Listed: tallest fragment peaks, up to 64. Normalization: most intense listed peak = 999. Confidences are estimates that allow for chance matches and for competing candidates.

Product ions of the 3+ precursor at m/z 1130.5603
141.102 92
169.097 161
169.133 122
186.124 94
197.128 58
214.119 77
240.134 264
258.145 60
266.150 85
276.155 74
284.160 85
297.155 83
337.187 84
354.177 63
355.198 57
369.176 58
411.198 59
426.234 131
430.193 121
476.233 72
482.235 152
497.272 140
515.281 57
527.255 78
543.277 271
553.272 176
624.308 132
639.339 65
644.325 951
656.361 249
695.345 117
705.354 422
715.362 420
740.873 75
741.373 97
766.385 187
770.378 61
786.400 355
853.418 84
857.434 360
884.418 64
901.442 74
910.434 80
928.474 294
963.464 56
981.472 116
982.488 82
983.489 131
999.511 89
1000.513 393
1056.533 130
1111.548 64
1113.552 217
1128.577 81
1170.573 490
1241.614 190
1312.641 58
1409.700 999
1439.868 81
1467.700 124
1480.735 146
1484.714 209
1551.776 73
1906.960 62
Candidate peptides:
* NVTDLIMNVGAGGGGGAPVSAAAPAAGGGAAAAAPAAEEK 0.99
Mods: none
Formula: C142H233N43O51S
Calculated mass: 3388.6681 Da
Share of listed intensity explained: 86%
Bonds covered: 24 of 39
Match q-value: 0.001
Observed mass: 3388.659 Da
Fragment annotation: int AP-28 (141.102), int AP (169.097), int PV-28 (169.133), a2 (186.124), int PV (197.128), b2 (214.119), int AAP (240.134), y2-18 (258.145), int PVS-18 (266.150), y2 (276.155), int PVS (284.160), b3-18 (297.155), int PAAGG (354.177), int APVS (355.198), int PAAE (369.176), int PAAGGG (411.198), int PVSAA (426.234), b4 (430.193), y4 (476.233), int PVSAAA (497.272), a5 (515.281), b5 (543.277), b6-17 (639.339), y6 (644.325), b6 (656.361), y17(2+) (705.354), y7 (715.362), y18(2+) (740.873), y18(2+) iso1 (741.373), b7-17 (770.378), y8 (786.400), y9 (857.434), b8-17 (884.418), b8 (901.442), y10 (928.474), b9-17 (983.489), y11 (999.511), b9 (1000.513), y12 (1056.533), b11-17 (1111.548), y13 (1113.552), b11 (1128.577), y14 (1170.573), y15 (1241.614), y16 (1312.641), y17 (1409.700), b17-17 (1467.700), y18 (1480.735), b17 (1484.714), y19 (1551.776)

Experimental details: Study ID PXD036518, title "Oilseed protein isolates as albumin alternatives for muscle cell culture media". Sample conditions: organism: Brassica napus; material: rapeseed protein isolate; extract: alkaline extraction, acid precipitation, soluble at pH 7.2, ultrafiltration 3 kDa. Cleaved with trypsin. Acquired on Orbitrap Exploris 480 with HCD.